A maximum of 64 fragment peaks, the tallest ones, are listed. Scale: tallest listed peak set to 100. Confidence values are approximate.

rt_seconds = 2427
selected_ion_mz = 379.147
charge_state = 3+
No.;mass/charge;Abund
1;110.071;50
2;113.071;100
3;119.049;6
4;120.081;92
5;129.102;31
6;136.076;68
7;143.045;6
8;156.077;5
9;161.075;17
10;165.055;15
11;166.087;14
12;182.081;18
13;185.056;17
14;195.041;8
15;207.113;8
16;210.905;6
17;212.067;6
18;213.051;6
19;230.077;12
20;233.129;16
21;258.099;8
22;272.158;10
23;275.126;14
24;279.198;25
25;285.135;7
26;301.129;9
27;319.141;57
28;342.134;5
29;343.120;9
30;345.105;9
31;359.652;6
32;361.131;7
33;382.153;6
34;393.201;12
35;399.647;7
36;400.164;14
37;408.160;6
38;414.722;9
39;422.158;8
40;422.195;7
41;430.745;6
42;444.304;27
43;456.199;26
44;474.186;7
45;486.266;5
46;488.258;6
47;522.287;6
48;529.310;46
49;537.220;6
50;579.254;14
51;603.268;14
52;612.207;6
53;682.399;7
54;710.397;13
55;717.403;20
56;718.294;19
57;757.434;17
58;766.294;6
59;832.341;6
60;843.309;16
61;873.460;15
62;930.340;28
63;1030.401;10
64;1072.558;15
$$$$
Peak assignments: 182.081 is y1 | 319.141 is y2 | 456.199 is y3 | 603.268 is y4 | 718.294 is y5 | 359.652 is y5^2 | 832.341 is y6 | 474.186 is y7^2 | 301.129 is y2-H2O | 408.160 is y6-NH3^2 | 930.340 is y7-NH3 | 161.075 is a2 | 345.105 is int(DND) | 400.164 is int(DFH) | 422.195 is int(FHH) | 537.220 is int(DFHH) | 110.071 is imm(H) | 120.081 is imm(F) | 136.076 is imm(Y)
Plausible peptides: {"GMDNDFHHY": "firm, 99%"}
Chemical formula: C49H62N14O16S
Monoisotopic mass: 1134.4189 Da
Intensity explained: 43%
Cleavages seen: 7 of 8
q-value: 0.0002
Measured neutral mass: 1134.419 Da

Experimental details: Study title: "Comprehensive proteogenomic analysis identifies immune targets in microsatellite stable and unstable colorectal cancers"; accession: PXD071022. Organism: Homo sapiens. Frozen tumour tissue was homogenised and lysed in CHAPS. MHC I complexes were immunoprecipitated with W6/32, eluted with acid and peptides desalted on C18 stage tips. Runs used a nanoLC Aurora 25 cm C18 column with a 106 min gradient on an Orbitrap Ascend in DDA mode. Sample conditions: material: primary tumor tissue (large intestine); clinical group: colorectal adenocarcinoma; extract: HLA class I peptides (W6/32 immunoprecipitation). The peptides went into the measurement without being digested by a protease. The instrument in this experiment was Orbitrap Ascend.